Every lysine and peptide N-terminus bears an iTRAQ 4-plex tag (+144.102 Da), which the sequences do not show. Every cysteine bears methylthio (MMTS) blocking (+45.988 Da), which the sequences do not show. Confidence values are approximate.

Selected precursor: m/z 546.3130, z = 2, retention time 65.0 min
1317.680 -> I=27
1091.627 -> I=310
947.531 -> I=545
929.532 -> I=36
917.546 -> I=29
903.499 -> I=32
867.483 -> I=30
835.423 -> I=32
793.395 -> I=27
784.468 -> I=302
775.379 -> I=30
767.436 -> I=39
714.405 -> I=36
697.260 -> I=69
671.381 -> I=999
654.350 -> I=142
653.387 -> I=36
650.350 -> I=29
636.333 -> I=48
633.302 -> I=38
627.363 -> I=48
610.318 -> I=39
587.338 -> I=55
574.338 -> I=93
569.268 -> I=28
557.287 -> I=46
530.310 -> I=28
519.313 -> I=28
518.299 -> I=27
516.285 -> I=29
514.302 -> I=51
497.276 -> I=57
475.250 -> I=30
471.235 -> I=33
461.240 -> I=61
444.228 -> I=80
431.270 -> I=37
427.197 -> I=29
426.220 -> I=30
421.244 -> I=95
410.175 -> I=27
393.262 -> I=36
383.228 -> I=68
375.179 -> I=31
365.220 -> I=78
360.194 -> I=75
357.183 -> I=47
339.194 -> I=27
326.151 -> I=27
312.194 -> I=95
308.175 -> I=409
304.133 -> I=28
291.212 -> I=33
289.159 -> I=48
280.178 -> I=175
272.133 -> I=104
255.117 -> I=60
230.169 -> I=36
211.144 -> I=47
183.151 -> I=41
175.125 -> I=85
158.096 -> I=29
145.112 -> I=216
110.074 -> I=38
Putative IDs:
- YIPLTANR | 99%
Calculated mass: 1090.6257 Da
Backbone bonds with an ion: 6 of 7
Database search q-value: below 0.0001
Protein: Phosphomethylpyrimidine synthase (thiC, B5EQ61)
Measured neutral mass: 1090.611 Da
Annotated peaks: y2+ = 289.159 | y3+ = 360.194 | y4+ = 461.240 | y5+ = 574.338 | y6+ = 671.381 | y7+ = 784.468 | b1+ = 308.175 | y2-NH3+ = 272.133 | y4-NH3+ = 444.228 | y6-NH3+ = 654.350 | y7-NH3+ = 767.436 | a1+ = 280.178 | a2+ = 393.262 | precursor+ = 1091.627 | internal IP = 211.144 | internal PLTA = 383.228

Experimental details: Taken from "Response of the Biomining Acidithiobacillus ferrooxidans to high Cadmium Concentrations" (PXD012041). Sample origin: Acidithiobacillus ferrooxidans ATCC 53993. Recorded for this sample: strain: ATCC 53993; material: cells; itraq mix: control (114), adapted to 100 mM CdSO4 (115), 60 min shock in 75 mM CdSO4 (116). Proteolysis was carried out with trypsin. The measurements were made on TripleTOF 5600.